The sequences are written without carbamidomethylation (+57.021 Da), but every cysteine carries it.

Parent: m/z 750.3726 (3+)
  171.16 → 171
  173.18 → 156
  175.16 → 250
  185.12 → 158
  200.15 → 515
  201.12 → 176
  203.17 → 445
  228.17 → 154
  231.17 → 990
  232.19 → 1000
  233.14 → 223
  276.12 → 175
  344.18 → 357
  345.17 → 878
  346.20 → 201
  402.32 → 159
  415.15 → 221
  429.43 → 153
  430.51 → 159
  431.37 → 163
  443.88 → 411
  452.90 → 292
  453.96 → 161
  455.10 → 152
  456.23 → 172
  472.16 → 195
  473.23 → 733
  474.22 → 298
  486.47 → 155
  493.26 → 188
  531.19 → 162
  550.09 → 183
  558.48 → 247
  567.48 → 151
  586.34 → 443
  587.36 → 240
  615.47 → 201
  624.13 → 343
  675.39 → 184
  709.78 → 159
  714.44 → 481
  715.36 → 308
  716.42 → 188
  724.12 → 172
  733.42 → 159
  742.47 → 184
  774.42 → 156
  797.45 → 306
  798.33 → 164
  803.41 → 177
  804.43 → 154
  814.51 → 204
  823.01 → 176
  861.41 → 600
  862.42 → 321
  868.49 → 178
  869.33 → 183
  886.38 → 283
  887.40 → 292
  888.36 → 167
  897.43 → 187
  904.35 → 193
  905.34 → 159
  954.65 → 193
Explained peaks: y2 232.19 | b2 231.17 | y3 345.17 | y4 473.23 | y7 861.41 | y6 714.44 | a2 203.17 | y5 586.34 | b3 344.18 | y11++ 624.13 | y7 M+1 862.42 | y4 M+1 474.22 | b8-H2O 886.38 | y1 175.16 | b4 415.15 | b8 904.35 | b7 803.41 | y4-NH3 456.23 | y13++ 724.12 | y7++ 431.37 | y10++ 567.48
Interpretation: TELACNNTVIGSQM[Oxidation]QLQLGR
Confidence in the match: 99%
Modifications: oxidation on M14; Monoisotopic mass: 2248.0940 Da; Error: +0.9 ppm; Share of listed intensity explained: 50%; Bonds covered: 14 of 19; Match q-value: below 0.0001; Organism: Mus musculus; Observed mass: 2248.096 Da; Residues the ladder does not order: T1-E2, C5-N7, G11-Q13

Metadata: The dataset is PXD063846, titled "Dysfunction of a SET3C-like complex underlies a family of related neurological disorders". Species sampled: Mus musculus. The digestion used trypsin. These are HCD spectra. Fragments were measured at unit resolution, so match them within 0.5 m/z.